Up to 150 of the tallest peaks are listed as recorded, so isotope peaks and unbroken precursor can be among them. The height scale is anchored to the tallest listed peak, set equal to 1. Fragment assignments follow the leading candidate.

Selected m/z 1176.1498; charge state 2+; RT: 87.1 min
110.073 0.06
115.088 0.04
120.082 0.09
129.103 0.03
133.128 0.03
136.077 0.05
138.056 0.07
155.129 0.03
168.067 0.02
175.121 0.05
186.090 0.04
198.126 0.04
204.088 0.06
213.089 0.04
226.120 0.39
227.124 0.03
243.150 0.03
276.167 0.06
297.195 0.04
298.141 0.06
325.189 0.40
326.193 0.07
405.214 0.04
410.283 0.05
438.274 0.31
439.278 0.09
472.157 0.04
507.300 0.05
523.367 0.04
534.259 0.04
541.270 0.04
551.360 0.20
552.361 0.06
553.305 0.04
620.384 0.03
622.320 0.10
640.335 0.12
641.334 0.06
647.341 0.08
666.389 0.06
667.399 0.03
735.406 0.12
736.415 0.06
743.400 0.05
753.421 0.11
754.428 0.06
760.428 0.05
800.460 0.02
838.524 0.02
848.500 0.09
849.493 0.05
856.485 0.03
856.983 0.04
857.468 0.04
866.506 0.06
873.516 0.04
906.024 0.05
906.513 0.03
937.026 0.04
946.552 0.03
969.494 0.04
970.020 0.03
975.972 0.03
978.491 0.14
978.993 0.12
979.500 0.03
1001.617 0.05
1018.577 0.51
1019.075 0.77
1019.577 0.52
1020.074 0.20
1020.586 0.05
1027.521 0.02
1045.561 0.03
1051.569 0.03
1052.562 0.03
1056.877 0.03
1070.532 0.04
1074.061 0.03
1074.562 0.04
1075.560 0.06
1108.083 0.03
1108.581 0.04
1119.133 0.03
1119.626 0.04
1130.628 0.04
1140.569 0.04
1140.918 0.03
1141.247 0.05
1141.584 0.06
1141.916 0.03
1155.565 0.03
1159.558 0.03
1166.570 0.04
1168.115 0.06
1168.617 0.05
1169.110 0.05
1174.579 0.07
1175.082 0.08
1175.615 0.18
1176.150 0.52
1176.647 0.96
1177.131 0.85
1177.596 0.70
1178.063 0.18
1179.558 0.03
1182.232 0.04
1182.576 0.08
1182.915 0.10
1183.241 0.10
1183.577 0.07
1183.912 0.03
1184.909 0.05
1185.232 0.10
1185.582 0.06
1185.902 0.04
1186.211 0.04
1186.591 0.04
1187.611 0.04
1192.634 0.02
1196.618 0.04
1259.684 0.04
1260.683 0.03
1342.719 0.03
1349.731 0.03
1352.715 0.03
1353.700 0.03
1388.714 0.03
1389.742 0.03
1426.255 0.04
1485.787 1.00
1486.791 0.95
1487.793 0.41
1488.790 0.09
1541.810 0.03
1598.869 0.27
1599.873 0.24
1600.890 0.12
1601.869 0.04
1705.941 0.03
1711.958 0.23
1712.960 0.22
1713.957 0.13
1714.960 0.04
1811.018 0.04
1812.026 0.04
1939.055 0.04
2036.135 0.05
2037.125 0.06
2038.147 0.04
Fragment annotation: 175.121: y(1) +R, 276.167: y(2) +T, 405.214: y(3) +E, 534.259: y(4) +E, 647.341: y(5) +I, 760.428: y(6) +I, 873.516: y(7) +L, 1001.617: y(8) +K, 1130.628: y(9) +E, 1259.684: y(10) +E, 1388.714: y(11) +E, 1485.787: y(12) +P, 743.400: y(12)^2+, 1598.869: y(13) +L, 1711.958: y(14) +L, 856.485: y(14)^2+, 1811.018: y(15) +V, 906.024: y(15)^2+, 1939.055: y(16) +Q, 2036.135: y(17) +P, 1018.577: y(17)^2+, 541.270: b(5), 640.335: b(6) +V, 753.421: b(7) +L, 866.506: b(8) +L, 298.141: b(3)-18, 622.320: b(6)-18, 735.406: b(7)-18, 848.500: b(8)-18, 849.493: b(8)-17, 1075.560: b(10)-17, 1176.150: parent^2+, 198.126: int(PQ-28), 226.120: int(PQ), 325.189: int(PQV), 438.274: int(IPQV), 551.360: int(PQVLL), 227.124: int(PQ) iso1, 326.193: int(PQV) iso1, 439.278: int(IPQV) iso1, 552.361: int(PQVLL) iso1, 641.334: b(6) iso1, 736.415: b(7)-18 iso1, 754.428: b(7) iso1, 856.983: y(14)^2+ iso1, 1019.075: y(17)^2+ iso1, 1019.577: y(17)^2+ iso2, 1020.074: y(17)^2+ iso3, 1176.647: parent^2+ iso1, 1260.683: y(10) iso1, 1486.791: y(12) iso1, 1487.793: y(12) iso2, 1488.790: y(12) iso3, 1599.873: y(13) iso1, 1600.890: y(13) iso2, 1712.960: y(14) iso1, 1713.957: y(14) iso2, 1714.960: y(14) iso3, 1812.026: y(15) iso1, 2037.125: y(17) iso1
Assignment: DSIPQVLLPEEEKLIIEETR
Assignment confidence: firm, 99%
Runners-up: none found
Formula: C104H175N25O36; Monoisotopic mass: 2350.2632 Da; Precursor mass error: +9.3 ppm; Backbone bonds with an ion: 17 of 19; Species: Homo sapiens; Observed mass: 2350.285 Da; Order taken from the database: D1-I3

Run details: Sample origin: Homo sapiens. Conditions of this sample: extract: whole proteome; method: triplex SILAC (light/medium/heavy), basic reversed-phase fractionation, Q Exactive; silac mix: light DMSO, medium lenalidomide 1 uM, heavy lenalidomide 10 uM; fraction: 21. Proteolytic enzyme: trypsin. The fragments were produced by HCD.